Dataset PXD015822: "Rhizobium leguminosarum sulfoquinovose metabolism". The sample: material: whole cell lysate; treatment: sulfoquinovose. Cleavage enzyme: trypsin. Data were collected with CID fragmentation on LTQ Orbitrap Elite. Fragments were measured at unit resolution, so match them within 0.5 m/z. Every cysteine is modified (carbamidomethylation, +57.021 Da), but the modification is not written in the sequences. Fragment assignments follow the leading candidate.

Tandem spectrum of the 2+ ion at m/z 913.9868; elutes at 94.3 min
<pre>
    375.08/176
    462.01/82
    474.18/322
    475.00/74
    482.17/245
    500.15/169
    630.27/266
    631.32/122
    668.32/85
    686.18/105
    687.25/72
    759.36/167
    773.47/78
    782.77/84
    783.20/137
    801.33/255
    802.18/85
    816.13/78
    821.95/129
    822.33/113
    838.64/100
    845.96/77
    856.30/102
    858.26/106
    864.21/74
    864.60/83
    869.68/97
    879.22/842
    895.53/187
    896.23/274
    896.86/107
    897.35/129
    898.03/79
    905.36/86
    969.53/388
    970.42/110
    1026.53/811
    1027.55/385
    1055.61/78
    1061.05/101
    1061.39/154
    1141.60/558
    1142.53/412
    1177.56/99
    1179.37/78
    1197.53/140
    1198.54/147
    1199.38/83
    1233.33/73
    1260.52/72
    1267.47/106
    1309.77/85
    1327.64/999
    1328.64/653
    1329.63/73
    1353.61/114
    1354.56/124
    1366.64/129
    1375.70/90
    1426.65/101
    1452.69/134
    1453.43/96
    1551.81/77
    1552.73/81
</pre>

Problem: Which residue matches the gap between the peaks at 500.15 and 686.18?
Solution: Measured gap 186.03 versus residue mass 186.08: a match to tryptophan (W).

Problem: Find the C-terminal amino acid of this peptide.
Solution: Arginine, written R.

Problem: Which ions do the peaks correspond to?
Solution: 375.08: y3 | 474.18: y4 | 630.27: y6 | 759.36: y7 | 969.53: y9 | 1026.53: y10 | 1141.60: y11 | 1327.64: y12 | 1426.65: y13 | 821.95: y15^2+ | 500.15: b5 | 686.18: b6 | 801.33: b7 | 858.26: b8 | 1197.53: b11 | 1353.61: b13 | 1452.69: b14 | 1551.81: b15 | 482.17: b5-H2O | 668.32: b6-H2O | 1179.37: b11-H2O | 773.47: a7 | 475.00: y4 isotope | 631.32: y6 isotope | 802.18: b7 isotope | 970.42: y9 isotope | 1027.55: y10 isotope | 1142.53: y11 isotope | 1328.64: y12 isotope | 1552.73: b15 isotope

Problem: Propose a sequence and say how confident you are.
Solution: ALESVWDGPLEGVVVTR
ID confidence: confident
Other possibilities: none

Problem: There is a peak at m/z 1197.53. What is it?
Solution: m/z 1197.53 is b11: the first 11 residues (ALESVWDGPLE), charge 1+.

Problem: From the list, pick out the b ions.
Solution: b5, b6, b7, b8, b11, b13, b14 and b15.